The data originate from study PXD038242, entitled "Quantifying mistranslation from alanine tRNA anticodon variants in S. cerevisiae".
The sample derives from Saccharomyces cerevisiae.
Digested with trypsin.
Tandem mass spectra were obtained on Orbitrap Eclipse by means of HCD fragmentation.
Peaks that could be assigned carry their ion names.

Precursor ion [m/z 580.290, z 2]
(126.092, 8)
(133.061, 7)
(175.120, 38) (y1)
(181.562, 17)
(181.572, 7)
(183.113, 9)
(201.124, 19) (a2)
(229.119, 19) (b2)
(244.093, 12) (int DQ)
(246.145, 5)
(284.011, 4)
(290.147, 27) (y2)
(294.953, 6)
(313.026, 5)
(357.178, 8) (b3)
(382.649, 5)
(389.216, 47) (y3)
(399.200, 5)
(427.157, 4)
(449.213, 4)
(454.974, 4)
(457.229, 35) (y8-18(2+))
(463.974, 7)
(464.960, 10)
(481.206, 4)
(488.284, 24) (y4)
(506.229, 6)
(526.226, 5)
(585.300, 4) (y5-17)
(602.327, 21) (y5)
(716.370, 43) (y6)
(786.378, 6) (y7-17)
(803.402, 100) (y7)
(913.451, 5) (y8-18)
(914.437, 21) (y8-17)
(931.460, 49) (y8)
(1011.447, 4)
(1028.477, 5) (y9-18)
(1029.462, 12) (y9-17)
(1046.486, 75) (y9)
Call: IDQSNNVVDR
Est. probability: 0.99
Not ruled out: none close
Modified residues: none; Monoisotopic mass: 1158.5629 Da; Intensity explained: 82%; Backbone bonds with an ion: 9 of 9; Organism: Saccharomyces cerevisiae; Neutral mass: 1158.565 Da; Residues whose order the peaks leave open: none